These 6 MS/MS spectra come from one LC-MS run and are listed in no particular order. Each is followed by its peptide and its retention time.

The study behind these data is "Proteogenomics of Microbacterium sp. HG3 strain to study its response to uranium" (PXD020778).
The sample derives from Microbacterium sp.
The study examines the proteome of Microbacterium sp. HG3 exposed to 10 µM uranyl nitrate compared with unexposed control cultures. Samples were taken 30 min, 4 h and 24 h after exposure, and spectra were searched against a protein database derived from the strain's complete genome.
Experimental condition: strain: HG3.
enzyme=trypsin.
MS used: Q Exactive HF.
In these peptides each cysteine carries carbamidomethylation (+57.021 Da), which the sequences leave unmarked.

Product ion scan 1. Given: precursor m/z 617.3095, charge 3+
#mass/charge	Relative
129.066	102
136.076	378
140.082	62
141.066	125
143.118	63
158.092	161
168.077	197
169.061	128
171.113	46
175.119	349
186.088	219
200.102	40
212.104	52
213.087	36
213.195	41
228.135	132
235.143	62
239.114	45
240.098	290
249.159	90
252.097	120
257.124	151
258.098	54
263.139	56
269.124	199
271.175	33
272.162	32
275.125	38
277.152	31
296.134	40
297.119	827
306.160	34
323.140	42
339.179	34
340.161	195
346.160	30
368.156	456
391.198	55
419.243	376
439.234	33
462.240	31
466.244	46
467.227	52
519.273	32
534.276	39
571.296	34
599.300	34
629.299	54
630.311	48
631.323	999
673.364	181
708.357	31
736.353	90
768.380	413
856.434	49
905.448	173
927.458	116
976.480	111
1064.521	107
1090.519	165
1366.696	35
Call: QGAGAVYLNAHHPDIMR
How sure: 0.99
Fragment matches:
175.119: y1
306.160: y2
419.243: y3
534.276: y4
631.323: y5
768.380: y6
905.448: y7
976.480: y8
1090.519: y9
186.088: b2
257.124: b3
168.077: b2-H2O
169.061: b2-NH3
239.114: b3-H2O
240.098: b3-NH3
296.134: b4-H2O
297.119: b4-NH3
368.156: b5-NH3
466.244: b6-H2O
467.227: b6-NH3
629.299: b7-H2O
856.434: b9-H2O
927.458: b10-H2O
1064.521: b11-H2O
158.092: a2
129.066: int(GA)
143.118: int(AV-CO)
171.113: int(AV)
200.102: int(AGA)
213.087: int(PD)
228.135: int(LN)
235.143: int(VY-CO)
263.139: int(VY)
275.125: int(HH)
346.160: int(AHH)
391.198: int(YLN)
136.076: immonium Y
RT: 34.9 min

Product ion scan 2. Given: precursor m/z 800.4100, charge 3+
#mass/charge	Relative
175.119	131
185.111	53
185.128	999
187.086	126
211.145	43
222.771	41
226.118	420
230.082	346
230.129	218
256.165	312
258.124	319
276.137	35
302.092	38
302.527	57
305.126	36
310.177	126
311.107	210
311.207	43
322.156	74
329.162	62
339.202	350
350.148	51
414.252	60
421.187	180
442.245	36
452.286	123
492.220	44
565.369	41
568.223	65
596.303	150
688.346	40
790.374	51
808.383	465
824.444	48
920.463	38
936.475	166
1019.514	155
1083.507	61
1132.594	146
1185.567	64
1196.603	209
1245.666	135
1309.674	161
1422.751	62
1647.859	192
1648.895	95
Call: IAAWYM[Oxidation]PQIILM[Oxidation]KPDGTQYK
How sure: 0.99
Fragment matches:
310.177: y2
596.303: y5
808.383: y7
936.475: y8
1083.507: y9
1196.603: y10
1309.674: y11
1422.751: y12
1647.859: y14
824.444: y14++
185.128: b2
256.165: b3
442.245: b4
790.374: y7-H2O
1019.514: y9-CH4SO
1132.594: y10-CH4SO
688.346: b6-CH4SO
414.252: a4
226.118: int(PQ)
230.129: int(AW-CO)
258.124: int(AW)
276.137: int(M[Oxidation]K)
311.107: int(YM[Oxidation])
322.156: int(WY-CO)
329.162: int(AAW)
339.202: int(PQI)
350.148: int(WY)
421.187: int(AWY)
452.286: int(PQII)
492.220: int(AAWY)
565.369: int(PQIIL)
568.223: int(AWYM[Oxidation])
RT: 75.8 min

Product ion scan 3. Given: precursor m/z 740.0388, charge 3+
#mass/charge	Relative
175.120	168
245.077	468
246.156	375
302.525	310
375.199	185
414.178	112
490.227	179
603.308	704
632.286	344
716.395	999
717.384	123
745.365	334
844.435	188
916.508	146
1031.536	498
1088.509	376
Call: EHFFAIVDEVDSILIDEAR
How sure: 0.99
Fragment matches:
175.120: y1
246.156: y2
375.199: y3
490.227: y4
603.308: y5
716.395: y6
916.508: y8
1031.536: y9
414.178: b3
632.286: b5
745.365: b6
844.435: b7
1088.509: b9
245.077: int(DE)
RT: 126.9 min

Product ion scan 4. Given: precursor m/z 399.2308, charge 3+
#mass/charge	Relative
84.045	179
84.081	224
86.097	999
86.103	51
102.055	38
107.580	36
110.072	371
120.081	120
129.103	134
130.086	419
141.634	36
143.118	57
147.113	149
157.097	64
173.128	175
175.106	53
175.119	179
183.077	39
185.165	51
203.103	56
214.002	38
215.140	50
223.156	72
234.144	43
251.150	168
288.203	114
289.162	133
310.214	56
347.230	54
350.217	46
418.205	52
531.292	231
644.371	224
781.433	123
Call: TTVLHLIENR
How sure: 0.99
Fragment matches:
175.119: y1
289.162: y2
418.205: y3
531.292: y4
644.371: y5
781.433: y6
203.103: b2
175.106: a2
223.156: int(LH-CO)
251.150: int(LH)
350.217: int(VLH)
84.045: immonium E-H2O
86.097: immonium L/I
102.055: immonium E
110.072: immonium H
RT: 45.2 min

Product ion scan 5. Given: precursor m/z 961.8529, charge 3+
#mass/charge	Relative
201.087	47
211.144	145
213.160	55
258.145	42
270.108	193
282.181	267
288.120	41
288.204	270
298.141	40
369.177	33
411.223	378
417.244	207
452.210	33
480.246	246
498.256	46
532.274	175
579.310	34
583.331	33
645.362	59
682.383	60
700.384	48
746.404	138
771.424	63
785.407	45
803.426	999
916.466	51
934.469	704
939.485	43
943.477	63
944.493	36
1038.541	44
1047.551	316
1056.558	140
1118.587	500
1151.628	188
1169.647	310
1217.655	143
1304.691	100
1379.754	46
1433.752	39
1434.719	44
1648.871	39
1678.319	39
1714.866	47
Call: LVSEGTLAGDILPIAESVAIMGTLDEIR
How sure: 0.99
Fragment matches:
288.204: y2
417.244: y3
532.274: y4
645.362: y5
746.404: y6
803.426: y7
934.469: y8
1047.551: y9
1118.587: y10
1217.655: y11
1304.691: y12
213.160: b2
700.384: b7
771.424: b8
943.477: b10
1056.558: b11
1169.647: b12
785.407: y7-H2O
916.466: y8-H2O
282.181: b3-H2O
411.223: b4-H2O
682.383: b7-H2O
1038.541: b11-H2O
1151.628: b12-H2O
1648.871: b17-H2O
201.087: int(AE)
211.144: int(LP)
258.145: int(SVA)
270.108: int(EGT-H2O)
288.120: int(EGT)
498.256: int(PIAES)
RT: 150.7 min

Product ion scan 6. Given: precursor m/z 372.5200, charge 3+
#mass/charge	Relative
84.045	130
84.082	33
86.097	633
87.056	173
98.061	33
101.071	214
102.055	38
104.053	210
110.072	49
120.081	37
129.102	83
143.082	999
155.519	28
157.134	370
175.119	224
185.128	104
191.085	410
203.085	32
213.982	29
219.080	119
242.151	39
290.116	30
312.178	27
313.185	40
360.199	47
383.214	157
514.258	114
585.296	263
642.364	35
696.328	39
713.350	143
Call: SMALQAMAHR
How sure: 0.99
Fragment matches:
175.119: y1
312.178: y2
383.214: y3
514.258: y4
585.296: y5
713.350: y6
219.080: b2
290.116: b3
696.328: y6-NH3
191.085: a2
157.134: int(AL-CO)
185.128: int(AL)
203.085: int(MA)
242.151: int(LQ)
313.185: int(ALQ)
84.045: immonium Q-NH3
86.097: immonium L/I
101.071: immonium Q
104.053: immonium M
110.072: immonium H
RT: 24.6 min